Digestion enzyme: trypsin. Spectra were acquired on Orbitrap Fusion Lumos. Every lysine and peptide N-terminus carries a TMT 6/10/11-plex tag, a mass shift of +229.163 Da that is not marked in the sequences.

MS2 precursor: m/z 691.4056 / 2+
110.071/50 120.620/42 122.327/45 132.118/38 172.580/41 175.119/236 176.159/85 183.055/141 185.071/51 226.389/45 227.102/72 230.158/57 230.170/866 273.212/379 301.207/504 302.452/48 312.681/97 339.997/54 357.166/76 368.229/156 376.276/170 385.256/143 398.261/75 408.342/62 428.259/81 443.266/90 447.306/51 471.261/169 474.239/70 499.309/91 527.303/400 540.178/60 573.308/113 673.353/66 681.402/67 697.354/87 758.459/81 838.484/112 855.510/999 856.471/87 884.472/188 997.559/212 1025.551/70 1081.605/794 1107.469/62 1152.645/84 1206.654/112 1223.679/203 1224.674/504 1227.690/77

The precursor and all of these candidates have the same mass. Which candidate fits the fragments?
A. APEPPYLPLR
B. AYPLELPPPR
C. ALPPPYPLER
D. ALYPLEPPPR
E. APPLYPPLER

A; APEPPYLPLR. The matched b and y ions number 11 for A, 3 for B, 3 for C, 3 for D and 4 for E.

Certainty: 99%
Assigned peaks:
m/z 175.119: y1
m/z 385.256: y3
m/z 758.459: y6
m/z 855.510: y7
m/z 428.259: y7^2+
m/z 1081.605: y9
m/z 301.207: b1
m/z 398.261: b2
m/z 527.303: b3
m/z 884.472: b6
m/z 997.559: b7
m/z 368.229: y3-NH3
m/z 838.484: y7-NH3
m/z 273.212: a1
m/z 499.309: a3
m/z 227.102: internal PE
m/z 471.261: internal PPYL
m/z 681.402: internal PPYLPL
m/z 697.354: internal PEPPYL
m/z 230.170: cleaved tag